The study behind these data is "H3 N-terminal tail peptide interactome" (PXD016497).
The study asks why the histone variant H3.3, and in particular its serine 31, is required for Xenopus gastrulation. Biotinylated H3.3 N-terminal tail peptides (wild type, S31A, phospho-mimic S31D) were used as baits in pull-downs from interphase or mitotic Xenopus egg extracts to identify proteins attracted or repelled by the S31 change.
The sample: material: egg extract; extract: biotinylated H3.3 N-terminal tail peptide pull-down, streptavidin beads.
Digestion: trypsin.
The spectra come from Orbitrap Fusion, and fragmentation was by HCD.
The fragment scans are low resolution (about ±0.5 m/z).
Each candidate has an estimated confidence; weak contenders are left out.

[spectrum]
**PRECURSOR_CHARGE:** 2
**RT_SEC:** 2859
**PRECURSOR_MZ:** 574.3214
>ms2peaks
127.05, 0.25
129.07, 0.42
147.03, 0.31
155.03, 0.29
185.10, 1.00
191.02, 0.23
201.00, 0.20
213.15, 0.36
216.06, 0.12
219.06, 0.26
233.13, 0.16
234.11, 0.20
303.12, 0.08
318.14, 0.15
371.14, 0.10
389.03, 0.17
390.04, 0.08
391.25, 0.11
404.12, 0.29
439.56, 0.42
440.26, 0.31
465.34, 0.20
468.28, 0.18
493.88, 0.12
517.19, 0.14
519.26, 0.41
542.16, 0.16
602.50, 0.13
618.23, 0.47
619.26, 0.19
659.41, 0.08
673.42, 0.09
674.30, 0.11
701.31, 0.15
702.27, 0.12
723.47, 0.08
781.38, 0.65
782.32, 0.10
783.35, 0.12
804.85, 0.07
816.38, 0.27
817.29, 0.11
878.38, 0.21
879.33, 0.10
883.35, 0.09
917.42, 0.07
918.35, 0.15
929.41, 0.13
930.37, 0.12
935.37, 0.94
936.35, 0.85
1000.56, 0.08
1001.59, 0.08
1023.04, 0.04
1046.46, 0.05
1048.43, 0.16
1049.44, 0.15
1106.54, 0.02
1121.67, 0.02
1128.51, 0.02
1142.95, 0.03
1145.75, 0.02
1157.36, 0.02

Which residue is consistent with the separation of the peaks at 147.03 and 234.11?
The step is 87.08; serine (S) has residue mass 87.03 and matches it.

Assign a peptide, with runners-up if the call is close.
VLGPYVDGLSK
Certainty: secure, 99%
Alternatives: none in contention

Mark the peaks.
y1 147.03; y2 234.11; y4 404.12; y5 519.26; y6 618.23; y7 781.38; y7^2 391.25; y8 878.38; y8^2 439.56; y9 935.37; y9^2 468.28; y10 1048.43; b2 213.15; b10 1001.59; y1-18 129.07; y2-18 216.06; y9-18 917.42; y9-17 918.35; b8-18 783.35; a2 185.10; y6+i 619.26; y7+i 782.32; y8+i 879.33

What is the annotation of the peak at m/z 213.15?
That's b2 at m/z 213.15, in other words the first 2 residues (VL), charge 1+.